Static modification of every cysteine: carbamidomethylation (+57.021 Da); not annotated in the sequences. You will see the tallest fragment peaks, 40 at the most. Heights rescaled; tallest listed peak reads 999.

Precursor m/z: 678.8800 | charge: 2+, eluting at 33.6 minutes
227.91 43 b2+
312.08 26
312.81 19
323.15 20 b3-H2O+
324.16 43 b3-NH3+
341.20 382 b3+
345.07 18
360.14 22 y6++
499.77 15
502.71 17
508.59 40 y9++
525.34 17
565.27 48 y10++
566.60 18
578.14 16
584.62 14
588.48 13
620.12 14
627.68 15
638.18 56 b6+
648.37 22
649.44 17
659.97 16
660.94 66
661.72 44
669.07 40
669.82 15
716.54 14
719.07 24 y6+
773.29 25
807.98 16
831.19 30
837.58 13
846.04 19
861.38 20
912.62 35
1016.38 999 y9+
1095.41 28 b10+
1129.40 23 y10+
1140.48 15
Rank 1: NLIPTVIEQSSR
P(correct): 0.90
PTMs: none; Monoisotopic mass: 1355.7409 Da; Error: +3.4 ppm; Share of listed intensity explained: 74%; Bond coverage: 4 of 11; Protein: ATP-dependent Clp protease proteolytic subunit (clpP, A0A2T5IN87); Taxon: Trichococcus patagoniensis; Residues the ladder does not order: N1-L2, P4-V6, I7-S10, S11-R12

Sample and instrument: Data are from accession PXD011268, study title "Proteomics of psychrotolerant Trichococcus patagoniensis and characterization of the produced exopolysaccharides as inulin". organism=Trichococcus patagoniensis. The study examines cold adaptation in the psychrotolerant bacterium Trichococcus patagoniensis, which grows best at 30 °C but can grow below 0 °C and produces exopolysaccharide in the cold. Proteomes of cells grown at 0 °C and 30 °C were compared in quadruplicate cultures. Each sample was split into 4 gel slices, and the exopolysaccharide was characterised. Experimental condition: strain: DSM 18806T; material: cells; treatment: growth at 30 °C; extract: French press lysate, in-gel tryptic digest; fraction: gel slice d. Protease for the digest: trypsin. Spectra were recorded on LTQ Orbitrap using CID fragmentation. Fragment m/z values are accurate only to about 0.5.